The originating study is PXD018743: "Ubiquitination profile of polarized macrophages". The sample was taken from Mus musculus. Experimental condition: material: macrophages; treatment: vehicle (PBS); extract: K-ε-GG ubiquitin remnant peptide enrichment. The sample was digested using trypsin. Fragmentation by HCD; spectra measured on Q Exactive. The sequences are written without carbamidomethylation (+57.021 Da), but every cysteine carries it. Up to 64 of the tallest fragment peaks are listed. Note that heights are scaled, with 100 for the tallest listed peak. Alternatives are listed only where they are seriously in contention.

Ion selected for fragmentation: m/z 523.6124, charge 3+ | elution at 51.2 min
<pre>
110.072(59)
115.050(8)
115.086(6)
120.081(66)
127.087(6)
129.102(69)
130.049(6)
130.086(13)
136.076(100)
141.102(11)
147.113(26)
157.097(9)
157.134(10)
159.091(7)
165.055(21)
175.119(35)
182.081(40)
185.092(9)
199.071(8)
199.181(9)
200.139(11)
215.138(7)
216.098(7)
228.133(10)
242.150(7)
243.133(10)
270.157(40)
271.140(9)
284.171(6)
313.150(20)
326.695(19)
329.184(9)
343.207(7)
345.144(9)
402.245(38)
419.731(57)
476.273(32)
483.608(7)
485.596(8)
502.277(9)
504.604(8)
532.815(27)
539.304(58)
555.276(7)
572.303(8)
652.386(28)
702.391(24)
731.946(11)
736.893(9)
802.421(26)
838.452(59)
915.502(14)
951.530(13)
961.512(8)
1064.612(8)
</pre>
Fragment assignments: y1 +R (175.12) | y3 +NL (402.25) | y4 +H (539.30) | y4²⁺ (270.16) | y5 +L (652.39) | y5²⁺ (326.70) | y7 +GE (838.45) | y7²⁺ (419.73) | y8 +L (951.53) | y8²⁺ (476.27) | y9 +L (1064.61) | y9²⁺ (532.82) | y11-H2O²⁺ (702.39) | b2-CH4SO (199.07) | prec-CH4SO³⁺ (502.28) | int NL-CO (200.14) | int EL-CO (215.14) | int NL (228.13) | int EL (243.13) | immonium H (110.07)
Best candidate: M[Oxidation]DK[GG]LLGELHNLR (99%)
Mods: oxidation on M1 and a diglycine remnant of ubiquitin on K3
Molecular formula: C66H113N21O21S
Calculated mass: 1567.8141 Da
Precursor mass error: +0.8 ppm
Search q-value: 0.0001
Taxon: Mus musculus
Observed mass: 1567.815 Da